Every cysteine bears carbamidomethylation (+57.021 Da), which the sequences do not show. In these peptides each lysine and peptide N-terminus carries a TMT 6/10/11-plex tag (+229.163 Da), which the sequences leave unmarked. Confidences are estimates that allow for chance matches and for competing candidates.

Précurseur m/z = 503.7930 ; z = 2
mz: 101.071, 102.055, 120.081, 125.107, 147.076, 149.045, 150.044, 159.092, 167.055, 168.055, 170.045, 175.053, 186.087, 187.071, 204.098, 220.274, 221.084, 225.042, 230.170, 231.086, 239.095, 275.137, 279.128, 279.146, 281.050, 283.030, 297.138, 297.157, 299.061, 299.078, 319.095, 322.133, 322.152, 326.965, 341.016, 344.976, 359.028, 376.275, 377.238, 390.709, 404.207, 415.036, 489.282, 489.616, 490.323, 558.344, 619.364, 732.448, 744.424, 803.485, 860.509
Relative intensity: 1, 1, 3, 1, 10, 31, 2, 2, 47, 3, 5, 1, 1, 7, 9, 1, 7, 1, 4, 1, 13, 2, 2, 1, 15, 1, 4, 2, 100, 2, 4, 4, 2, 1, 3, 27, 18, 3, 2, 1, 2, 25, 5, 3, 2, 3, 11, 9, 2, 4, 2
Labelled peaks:
mz,ion
147.076,y1+ +Q
204.098,y2+ +G
275.137,y3+ +A
377.238,b1+ +F
490.323,b2+ +L
619.364,b3+ +E
732.448,b4+ +L
803.485,b5+ +A
860.509,b6+ +G
186.087,y2-H2O+
187.071,y2-NH3+
101.071,Q immonium
102.055,E immonium
120.081,F immonium
230.170,intact tag
Proposed peptide: FLELAGQ
ID confidence: 75%

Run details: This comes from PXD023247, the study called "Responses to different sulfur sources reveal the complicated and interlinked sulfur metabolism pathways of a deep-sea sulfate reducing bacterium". Sample organism: Oceanidesulfovibrio marinus. Sample details: run type: fraction series; strain: CS1; material: cells. Proteins were subjected to digestion with trypsin. How were the spectra acquired? On Q Exactive Plus, using HCD.